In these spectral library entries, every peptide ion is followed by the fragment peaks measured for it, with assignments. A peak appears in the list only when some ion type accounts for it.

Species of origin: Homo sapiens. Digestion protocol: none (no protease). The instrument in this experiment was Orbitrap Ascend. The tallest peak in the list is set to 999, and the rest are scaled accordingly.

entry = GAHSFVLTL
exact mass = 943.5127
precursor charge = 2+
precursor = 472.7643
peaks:
ion at 110.071, 124 <immonium H>; ion at 129.066, 110 <b(2)>; ion at 132.102, 734 <y(1)>;
ion at 215.139, 274 <y(2)-18>; ion at 233.150, 835 <y(2)>; ion at 248.114, 83 <b(3)-18>;
ion at 266.125, 159 <b(3)>; ion at 353.158, 98 <b(4)>; ion at 399.730, 105 <y(7)-18(2+)>;
ion at 407.217, 83 <b(8)(2+)>; ion at 482.217, 280 <b(5)-18>; ion at 500.224, 289 <b(5)>;
ion at 571.299, 93 <a(6)>; ion at 581.285, 180 <b(6)-18>; ion at 599.294, 999 <b(6)>;
ion at 684.383, 185 <a(7)>; ion at 694.371, 160 <b(7)-18>; ion at 712.377, 577 <b(7)>;
ion at 795.410, 283 <b(8)-18>; ion at 813.427, 227 <b(8)>
P(correct): 99%

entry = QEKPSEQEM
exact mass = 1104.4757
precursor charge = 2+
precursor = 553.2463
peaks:
ion at 150.058, 566 <y(1)>; ion at 230.114, 113 <a(2)>; ion at 240.099, 401 <b(2)-18>;
ion at 241.082, 227 <b(2)-17>; ion at 258.109, 241 <b(2)>; ion at 261.091, 961 <y(2)-18>;
ion at 279.103, 91 <y(2)>; ion at 314.136, 69 <int(PSE)>; ion at 368.193, 173 <b(3)-18>;
ion at 369.175, 97 <b(3)-17>; ion at 389.150, 234 <y(3)-18>; ion at 405.192, 125 <b(7)-18(2+)>;
ion at 442.193, 159 <int(PSEQ)>; ion at 466.232, 126 <b(4)-17>; ion at 478.719, 112 <b(8)(2+)>;
ion at 480.210, 111 <y(8)-18(2+)>; ion at 570.291, 140 <b(5)>; ion at 571.234, 148 <int(PSEQE)>;
ion at 681.322, 232 <b(6)-18>; ion at 682.306, 450 <b(6)-17>; ion at 699.332, 507 <b(6)>;
ion at 720.289, 175 <y(6)>; ion at 809.380, 295 <b(7)-18>; ion at 810.362, 720 <b(7)-17>;
ion at 827.387, 256 <b(7)>; ion at 848.383, 268 <y(7)>; ion at 938.426, 999 <b(8)-18>;
ion at 939.412, 398 <b(8)-17>; ion at 956.432, 269 <b(8)>
P(correct): 99%

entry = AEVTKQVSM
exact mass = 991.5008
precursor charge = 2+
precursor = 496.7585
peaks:
ion at 150.058, 253 <y(1)>; ion at 173.092, 999 <a(2)>; ion at 201.087, 695 <b(2)>;
ion at 237.091, 438 <y(2)>; ion at 383.193, 222 <b(4)-18>; ion at 457.278, 207 <int(VTKQ)>;
ion at 487.753, 175 <precursor-18(2+)>; ion at 592.315, 155 <y(5)>; ion at 657.358, 121 <b(6)>;
ion at 693.360, 571 <y(6)>; ion at 756.429, 323 <b(7)>; ion at 792.429, 834 <y(7)>;
ion at 843.457, 204 <b(8)>
P(correct): 99%

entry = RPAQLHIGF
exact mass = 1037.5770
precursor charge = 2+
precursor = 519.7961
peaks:
ion at 110.071, 65 <immonium H>; ion at 120.081, 12 <immonium F>; ion at 166.087, 15 <y(1)>;
ion at 223.108, 28 <y(2)>; ion at 336.192, 29 <y(3)>; ion at 453.257, 23 <b(4)>;
ion at 473.251, 14 <y(4)>; ion at 538.346, 45 <a(5)>; ion at 566.342, 159 <b(5)>;
ion at 675.408, 242 <a(6)>; ion at 686.373, 13 <b(6)-17>; ion at 703.401, 841 <b(6)>;
ion at 788.490, 54 <a(7)>; ion at 816.486, 166 <b(7)>; ion at 873.506, 169 <b(8)>;
ion at 882.486, 16 <y(8)>; ion at 1038.584, 999 <precursor>
P(correct): 99%